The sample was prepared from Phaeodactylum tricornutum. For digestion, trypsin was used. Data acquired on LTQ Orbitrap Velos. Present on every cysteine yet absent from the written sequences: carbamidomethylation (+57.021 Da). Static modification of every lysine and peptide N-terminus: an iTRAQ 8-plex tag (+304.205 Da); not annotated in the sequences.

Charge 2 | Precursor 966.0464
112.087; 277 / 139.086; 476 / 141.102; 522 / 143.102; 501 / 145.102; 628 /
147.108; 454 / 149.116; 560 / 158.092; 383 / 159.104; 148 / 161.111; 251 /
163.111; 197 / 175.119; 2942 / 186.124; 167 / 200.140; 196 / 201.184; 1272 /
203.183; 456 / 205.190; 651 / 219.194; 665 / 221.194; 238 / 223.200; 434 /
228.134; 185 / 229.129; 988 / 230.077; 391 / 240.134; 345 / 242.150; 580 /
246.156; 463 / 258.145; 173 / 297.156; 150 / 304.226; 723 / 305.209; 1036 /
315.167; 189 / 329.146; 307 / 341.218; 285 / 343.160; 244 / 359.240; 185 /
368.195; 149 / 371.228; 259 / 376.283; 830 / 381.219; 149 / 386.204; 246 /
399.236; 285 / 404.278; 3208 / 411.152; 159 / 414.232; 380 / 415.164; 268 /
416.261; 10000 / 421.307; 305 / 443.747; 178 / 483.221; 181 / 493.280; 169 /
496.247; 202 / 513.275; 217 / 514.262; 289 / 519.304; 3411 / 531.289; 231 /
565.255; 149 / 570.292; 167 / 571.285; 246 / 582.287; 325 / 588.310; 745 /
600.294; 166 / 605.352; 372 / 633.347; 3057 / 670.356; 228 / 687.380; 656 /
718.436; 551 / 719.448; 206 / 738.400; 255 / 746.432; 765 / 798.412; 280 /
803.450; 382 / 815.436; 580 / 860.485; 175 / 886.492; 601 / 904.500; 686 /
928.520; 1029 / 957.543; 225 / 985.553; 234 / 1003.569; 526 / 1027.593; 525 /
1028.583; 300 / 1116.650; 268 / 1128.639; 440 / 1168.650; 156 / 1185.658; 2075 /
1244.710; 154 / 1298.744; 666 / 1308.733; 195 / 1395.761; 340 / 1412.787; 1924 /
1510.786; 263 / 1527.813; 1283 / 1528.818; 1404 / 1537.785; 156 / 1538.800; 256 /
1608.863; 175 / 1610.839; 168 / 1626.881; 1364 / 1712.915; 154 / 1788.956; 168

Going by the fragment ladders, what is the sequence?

The precursor at m/z 966.0464, charge 2+, has a neutral mass of 1930.078 Da.

y ladder, starting at 19.018 for water plus a proton, read from the C-terminus:
y1 175.119: +156.101 = R
y2 246.156: +71.037 = A
y3 359.240: +113.084 = L/I
y4 416.261: +57.021 = G
y5 531.289: +115.028 = D
y6 588.310: +57.021 = G
y7 687.380: +99.070 = V
y8 815.436: +128.056 = Q
y9 928.520: +113.084 = L/I
y10 1027.593: +99.073 = V
y11 1128.639: +101.046 = T
y12 1185.658: +57.019 = G
y13 1298.744: +113.086 = L/I
y14 1412.787: +114.043 = N
y15 1527.813: +115.026 = D
Last y -> MH+ (whole peptide): 403.27 = V with the terminal +304.21

b series, N-terminal residue first, counted from a proton (1.007):
b1 404.278: +403.271 = V with the terminal +304.21
b2 519.304: +115.026 = D
b3 633.347: +114.043 = N
b4 746.432: +113.085 = L/I
b5 803.450: +57.018 = G
b6 904.500: +101.050 = T
b7 1003.569: +99.069 = V
b8 1116.650: +113.081 = L/I
b9 1244.710: +128.060 = Q

The peptide VDNIGTVLQVGDGIAR is the match, with a theoretical mass of 1930.079 Da. The ladders do not distinguish L from I.

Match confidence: very strong
Peak assignments:
m/z 175.119: y1
m/z 246.156: y2
m/z 359.240: y3
m/z 416.261: y4
m/z 531.289: y5
m/z 588.310: y6
m/z 687.380: y7
m/z 815.436: y8
m/z 928.520: y9
m/z 1027.593: y10
m/z 1128.639: y11
m/z 1185.658: y12
m/z 1298.744: y13
m/z 1412.787: y14
m/z 1527.813: y15
m/z 404.278: b1
m/z 519.304: b2
m/z 633.347: b3
m/z 746.432: b4
m/z 803.450: b5
m/z 904.500: b6
m/z 1003.569: b7
m/z 1116.650: b8
m/z 1244.710: b9
m/z 158.092: y1-NH3
m/z 229.129: y2-NH3
m/z 399.236: y4-NH3
m/z 513.275: y5-H2O
m/z 514.262: y5-NH3
m/z 570.292: y6-H2O
m/z 571.285: y6-NH3
m/z 670.356: y7-NH3
m/z 798.412: y8-NH3
m/z 1395.761: y14-NH3
m/z 1510.786: y15-NH3
m/z 886.492: b6-H2O
m/z 985.553: b7-H2O
m/z 376.283: a1
m/z 605.352: a3
m/z 718.436: a4
m/z 957.543: precursor-NH3²⁺
m/z 200.140: int. NI-CO
m/z 228.134: int. NI
m/z 230.077: int. DN
m/z 240.134: int. GTV-H2O
m/z 242.150: int. LQ
m/z 258.145: int. GTV
m/z 329.146: int. VGDG
m/z 341.218: int. VLQ
m/z 343.160: int. DNI
m/z 371.228: int. IGTV
m/z 386.204: int. NIGT
m/z 112.087: Imm-R-NH3
m/z 1528.818: y15 13C